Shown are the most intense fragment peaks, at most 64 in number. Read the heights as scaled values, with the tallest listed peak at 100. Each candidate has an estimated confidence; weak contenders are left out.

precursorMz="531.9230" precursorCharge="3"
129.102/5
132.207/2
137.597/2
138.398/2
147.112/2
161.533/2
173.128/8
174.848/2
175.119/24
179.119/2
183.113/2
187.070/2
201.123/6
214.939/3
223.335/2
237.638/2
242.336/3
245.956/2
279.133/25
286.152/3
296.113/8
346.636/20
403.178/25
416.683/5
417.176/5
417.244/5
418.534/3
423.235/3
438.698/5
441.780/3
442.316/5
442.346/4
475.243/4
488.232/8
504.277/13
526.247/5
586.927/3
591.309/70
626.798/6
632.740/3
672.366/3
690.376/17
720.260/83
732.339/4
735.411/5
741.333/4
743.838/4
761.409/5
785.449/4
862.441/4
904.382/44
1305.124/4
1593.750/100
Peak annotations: y1 +R = 175.12, y3 +IE = 417.24, y4 +S = 504.28, y5 +S = 591.31, y6 +V = 690.38, y7 +A = 761.41, y11^2+ = 626.80, b6 = 720.26, b8 +IA = 904.38, y2-H2O = 286.15, y6-H2O = 672.37, prec-NH3^3+ = 526.25, prec = 1593.75, SI-CO internal = 173.13, SI-H2O internal = 183.11, SI internal = 201.12
Peptide: LNNPNEIAVSSIER plus a calcium ion in place of two protons (+37.947 Da), site not determined, 0.90
Precursor neutral mass: 1592.747 Da

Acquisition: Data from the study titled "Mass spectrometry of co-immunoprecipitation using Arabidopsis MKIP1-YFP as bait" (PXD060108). This sample is of Arabidopsis thaliana origin. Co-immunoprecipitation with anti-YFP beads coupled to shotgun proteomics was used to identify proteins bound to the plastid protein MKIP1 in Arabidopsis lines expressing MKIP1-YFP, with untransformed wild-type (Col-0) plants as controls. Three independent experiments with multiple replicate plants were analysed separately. Recorded for this sample: strain: Col-0; extract: anti-YFP co-immunoprecipitate. Proteins were subjected to digestion with trypsin. Tandem mass spectra were obtained on Q Exactive. Fragments with a clear isotope pattern were recalculated as singly charged ions.